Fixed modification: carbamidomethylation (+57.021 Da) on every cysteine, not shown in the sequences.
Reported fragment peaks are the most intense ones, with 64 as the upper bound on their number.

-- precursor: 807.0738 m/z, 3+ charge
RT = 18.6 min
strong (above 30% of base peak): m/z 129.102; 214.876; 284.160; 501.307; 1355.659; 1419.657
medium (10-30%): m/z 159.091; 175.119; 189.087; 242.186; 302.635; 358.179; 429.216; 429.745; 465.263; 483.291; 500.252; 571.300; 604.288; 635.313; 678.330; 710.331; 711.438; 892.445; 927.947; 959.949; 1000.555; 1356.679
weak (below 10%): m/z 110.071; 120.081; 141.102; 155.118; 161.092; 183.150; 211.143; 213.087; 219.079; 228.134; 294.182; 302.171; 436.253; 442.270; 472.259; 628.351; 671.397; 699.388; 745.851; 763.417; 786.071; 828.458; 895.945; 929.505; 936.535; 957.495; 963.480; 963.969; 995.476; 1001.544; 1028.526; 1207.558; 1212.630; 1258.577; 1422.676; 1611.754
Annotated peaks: 175.119 y1 +R, 635.313 y5, 763.417 y6 +K, 892.445 y7 +E, 1207.558 y9 +WE, 604.288 y9^2, 1419.657 y11 +PD, 710.331 y11^2, 745.851 y12^2 +A, 959.949 y16^2, 995.476 y17^2 +A, 189.087 b2 +ST, 302.171 b3 +I, 501.307 b5 +KA, 711.438 b7 +PL, 429.745 b8^2 +M[Oxidation], 929.505 b9 +A, 465.263 b9^2, 1000.555 b10 +A, 1212.630 b12 +PD, 828.458 y7-64, 957.495 y8-64, 1355.659 y11-64, 678.330 y11-64^2, 963.480 y17-64^2, 284.160 b3-18, 483.291 b5-18, 161.092 a2, 183.150 internal PL-28, 211.143 internal PL, 213.087 internal PD, 219.079 internal M[Oxidation]A, 242.186 internal IK, 358.179 internal PLM[Oxidation], 429.216 internal APLM[Oxidation], 500.252 internal PLM[Oxidation]AA, 159.091 immonium W
Possible identities:
1. STIKAPLM[Oxidation]AAPDWEEKEM[Oxidation]ALR (0.99)
PTMs: oxidation on M8 and oxidation on M18 | Chemical formula: C105H171N27O34S2 | Calculated monoisotopic mass: 2418.1923 Da | Error: +3.0 ppm | Bond coverage: 13 of 20 | Residues whose order the peaks leave open: S1-T2, P6-L7, P11-D12, W13-E14, E17-L20

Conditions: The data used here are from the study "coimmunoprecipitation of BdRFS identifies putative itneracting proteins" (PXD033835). Biological source: Brachypodium distachyon. Recorded for this sample: material: leaf; health: healthy; extract: co-immunoprecipitation eluate, in-gel trypsin digest. Digestion protease: trypsin. Peptides were fragmented with HCD and the spectra were recorded on Q Exactive HF.